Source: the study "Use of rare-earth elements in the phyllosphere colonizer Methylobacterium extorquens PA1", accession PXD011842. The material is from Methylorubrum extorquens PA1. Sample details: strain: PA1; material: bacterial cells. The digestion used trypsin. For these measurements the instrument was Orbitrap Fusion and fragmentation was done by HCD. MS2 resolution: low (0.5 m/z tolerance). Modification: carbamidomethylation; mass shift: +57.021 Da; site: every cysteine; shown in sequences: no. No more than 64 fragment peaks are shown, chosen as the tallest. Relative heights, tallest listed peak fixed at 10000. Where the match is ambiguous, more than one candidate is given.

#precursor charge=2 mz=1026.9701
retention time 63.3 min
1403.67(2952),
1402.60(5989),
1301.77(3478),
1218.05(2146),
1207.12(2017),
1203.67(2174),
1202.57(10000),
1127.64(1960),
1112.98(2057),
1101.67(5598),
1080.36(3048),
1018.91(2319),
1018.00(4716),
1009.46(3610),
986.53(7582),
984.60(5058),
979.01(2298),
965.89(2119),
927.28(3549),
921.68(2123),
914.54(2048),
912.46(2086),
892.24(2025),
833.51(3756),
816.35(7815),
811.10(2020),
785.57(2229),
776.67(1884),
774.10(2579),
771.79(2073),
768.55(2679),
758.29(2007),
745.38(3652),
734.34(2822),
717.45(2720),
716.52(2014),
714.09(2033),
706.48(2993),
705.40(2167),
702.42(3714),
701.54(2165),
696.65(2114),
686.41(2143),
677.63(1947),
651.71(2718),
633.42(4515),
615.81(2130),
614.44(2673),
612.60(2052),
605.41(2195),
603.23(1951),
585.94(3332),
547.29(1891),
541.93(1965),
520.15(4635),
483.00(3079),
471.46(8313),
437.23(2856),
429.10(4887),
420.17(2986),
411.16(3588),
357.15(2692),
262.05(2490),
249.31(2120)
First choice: EFCTITVTDGIAMGHGGMR (almost certain)
Calculated monoisotopic mass: 2051.9227 Da
Error: +1.4 ppm
Bond coverage: 10 of 18
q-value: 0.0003
From protein: Dihydroxy-acid dehydratase (ilvD, A0A1P8QVI2)
Observed mass: 2051.926 Da
Residues the ladder does not order: E1-C3, T4-I5, G10-I11, G14-H15, G16-R19
Matched peaks:
1403.67(2952) (y(14) 13C),
1402.60(5989) (y(14)),
1301.77(3478) (y(13)),
1218.05(2146) (none),
1207.12(2017) (none),
1203.67(2174) (y(12) 13C),
1202.57(10000) (y(12)),
1127.64(1960) (none),
1112.98(2057) (none),
1101.67(5598) (y(11)),
1080.36(3048) (none),
1018.91(2319) (none),
1018.00(4716) (p-H2O²⁺),
1009.46(3610) (none),
986.53(7582) (y(10)),
984.60(5058) (none),
979.01(2298) (none),
965.89(2119) (none),
927.28(3549) (none),
921.68(2123) (none),
914.54(2048) (none),
912.46(2086) (y(9)-NH3),
892.24(2025) (none),
833.51(3756) (b(7)-H2O),
816.35(7815) (y(8)),
811.10(2020) (none),
785.57(2229) (none),
776.67(1884) (none),
774.10(2579) (none),
771.79(2073) (none),
768.55(2679) (none),
758.29(2007) (none),
745.38(3652) (y(7)),
734.34(2822) (b(6)-H2O),
717.45(2720) (none),
716.52(2014) (none),
714.09(2033) (none),
706.48(2993) (none),
705.40(2167) (none),
702.42(3714) (none),
701.54(2165) (none),
696.65(2114) (none),
686.41(2143) (none),
677.63(1947) (none),
651.71(2718) (none),
633.42(4515) (b(5)-H2O),
615.81(2130) (none),
614.44(2673) (y(6)),
612.60(2052) (none),
605.41(2195) (none),
603.23(1951) (none),
585.94(3332) (none),
547.29(1891) (none),
541.93(1965) (none),
520.15(4635) (b(4)-H2O),
483.00(3079) (none),
471.46(8313) (none),
437.23(2856) (b(3)),
429.10(4887) (none),
420.17(2986) (y(4)),
411.16(3588) (none),
357.15(2692) (none),
262.05(2490) (none),
249.31(2120) (a(2))